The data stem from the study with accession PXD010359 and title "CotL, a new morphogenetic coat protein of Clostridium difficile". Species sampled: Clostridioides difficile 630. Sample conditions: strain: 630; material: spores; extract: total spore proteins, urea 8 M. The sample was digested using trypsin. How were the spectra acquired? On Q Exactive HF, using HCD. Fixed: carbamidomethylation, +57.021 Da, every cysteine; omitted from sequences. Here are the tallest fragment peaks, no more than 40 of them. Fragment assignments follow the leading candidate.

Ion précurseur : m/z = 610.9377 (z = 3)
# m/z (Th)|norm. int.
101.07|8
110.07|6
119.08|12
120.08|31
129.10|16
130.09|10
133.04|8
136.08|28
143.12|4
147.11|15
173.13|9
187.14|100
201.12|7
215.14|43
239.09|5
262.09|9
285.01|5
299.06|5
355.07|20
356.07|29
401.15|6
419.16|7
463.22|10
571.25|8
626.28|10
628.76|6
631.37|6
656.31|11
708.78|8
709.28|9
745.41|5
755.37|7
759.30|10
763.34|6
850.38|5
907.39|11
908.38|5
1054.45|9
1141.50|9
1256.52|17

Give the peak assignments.
147.11 y1 +K, 463.22 y4 +SND, 626.28 y5 +Y, 763.34 y6 +H, 850.38 y7 +S, 907.39 y8 +G, 1054.45 y9 +F, 1141.50 y10 +S, 571.25 y10^2, 1256.52 y11 +D, 628.76 y11^2, 708.78 y12^2 +C, 759.30 y13^2 +T, 215.14 b2 +TL, 129.10 y1-H2O, 130.09 y1-NH3, 187.14 a2, 173.13 int(VT-CO), 201.12 int(VT), 262.09 int(TC), 110.07 imm. H, 120.08 imm. F, 133.04 imm. C(cam), 136.08 imm. Y, 709.28 y12^2 iso1

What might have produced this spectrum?
1) TLVTCDSFGSHYSNDK (confidence 99%)

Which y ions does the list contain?
y1, y4, y5, y6, y7, y8, y9, y10, y11, y12 and y13.